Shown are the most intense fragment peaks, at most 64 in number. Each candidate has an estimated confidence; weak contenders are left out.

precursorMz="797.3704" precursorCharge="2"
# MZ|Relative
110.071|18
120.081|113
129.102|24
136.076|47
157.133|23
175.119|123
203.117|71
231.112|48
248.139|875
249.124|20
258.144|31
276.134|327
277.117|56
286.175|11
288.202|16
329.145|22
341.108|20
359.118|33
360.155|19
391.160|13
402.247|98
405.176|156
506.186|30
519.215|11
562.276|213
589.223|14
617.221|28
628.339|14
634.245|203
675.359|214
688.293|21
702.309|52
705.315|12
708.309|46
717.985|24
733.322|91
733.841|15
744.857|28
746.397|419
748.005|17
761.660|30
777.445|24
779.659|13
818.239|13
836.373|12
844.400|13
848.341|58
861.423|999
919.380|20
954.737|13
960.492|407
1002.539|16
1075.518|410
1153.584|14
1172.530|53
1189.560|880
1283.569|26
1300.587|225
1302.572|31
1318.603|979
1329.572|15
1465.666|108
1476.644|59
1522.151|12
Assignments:
y(1)	175.119
y(2)	288.202
y(3)	402.247
y(4)	562.276
y(5)	675.359
y(6)	746.397
y(7)	861.423
y(8)	960.492
y(9)	1075.518
y(10)	1189.560
y(11)	1318.603
y(12)	1465.666
b(2)	276.134
b(3)	405.176
b(4)	519.215
b(5)	634.245
b(7)	848.341
b(8)	919.380
y(7)-NH3	844.400
y(10)-NH3	1172.530
y(11)-H2O	1300.587
b(5)-NH3	617.221
a(2)	248.139
int FE-CO	249.124
int FE	277.117
int NDV	329.145
int END-H2O	341.108
int END	359.118
int FEN	391.160
int FEND	506.186
imm(F)	120.081
Proposed sequence: [Carbamidomethyl]-AFENDVDALC[Carbamidomethyl]NLR (strong)
Mods: carbamidomethylation on the N-terminus and carbamidomethylation on C10
Elemental formula: C66H104N20O24S
Calculated mass: 1592.7253 Da
Error: +0.6 ppm
Intensity explained: 89%
Bond coverage: 12 of 12
Protein match: Propionyl-CoA carboxylase beta chain, mitochondrial (PCCB, P05166)
Organism: Homo sapiens
Neutral mass: 1592.726 Da
Order taken from the database: none

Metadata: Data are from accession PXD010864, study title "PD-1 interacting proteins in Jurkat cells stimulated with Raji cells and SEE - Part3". Organism: Homo sapiens. Experimental condition: strain: Jurkat T cells with Raji B cells; material: cell lysate; extract: Strep-Tactin affinity purification of PD-1 complexes. Proteolysis was carried out with trypsin. What were the spectra measured on? Orbitrap Fusion Lumos. Where isotope peaks gave a fragment's charge, it was converted to its singly charged m/z.